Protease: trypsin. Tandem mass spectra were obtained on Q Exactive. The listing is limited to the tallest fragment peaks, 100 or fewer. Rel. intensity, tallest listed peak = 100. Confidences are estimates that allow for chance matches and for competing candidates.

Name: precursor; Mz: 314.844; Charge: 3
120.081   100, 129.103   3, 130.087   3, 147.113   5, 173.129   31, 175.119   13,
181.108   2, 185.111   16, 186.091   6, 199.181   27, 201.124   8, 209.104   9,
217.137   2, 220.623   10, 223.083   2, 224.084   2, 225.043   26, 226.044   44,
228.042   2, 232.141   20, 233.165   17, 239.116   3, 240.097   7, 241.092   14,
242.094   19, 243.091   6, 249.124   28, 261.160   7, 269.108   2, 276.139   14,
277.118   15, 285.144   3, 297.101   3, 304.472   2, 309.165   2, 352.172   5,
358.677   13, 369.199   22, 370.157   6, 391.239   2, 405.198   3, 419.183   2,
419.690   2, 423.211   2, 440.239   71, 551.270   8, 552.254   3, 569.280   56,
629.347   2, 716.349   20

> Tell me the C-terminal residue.
Arginine, written R.

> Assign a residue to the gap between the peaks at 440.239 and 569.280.
The spacing comes out at 129.041. That corresponds to glutamate (E), residue mass 129.043.

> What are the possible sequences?
* LLFEAHGR: 99%

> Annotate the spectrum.
y(1): 175.119
y(2): 232.141
y(3): 369.199
y(4): 440.239
y(4)^2+: 220.623
y(5): 569.280
y(5)^2+: 285.144
y(6): 716.349
y(6)^2+: 358.677
y(3)-17: 352.172
y(4)-17: 423.211
y(5)-18: 551.270
y(5)-17: 552.254
y(5)-18^2+: 276.139
a(2): 199.181
prec-17^3+: 309.165
int. AH-28: 181.108
int. AH: 209.104
int. LF-28: 233.165
int. FE-28: 249.124
int. LF: 261.160
int. FE: 277.118
immonium F: 120.081

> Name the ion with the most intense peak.
The signal at m/z 120.081 corresponds to immonium F, namely the immonium ion of phenylalanine.

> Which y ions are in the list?
y1, y2, y3, y4, y5 and y6.

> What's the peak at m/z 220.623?
m/z 220.623 is labelled y(4)^2+, which refers to the last 4 residues (AHGR), charge 2+.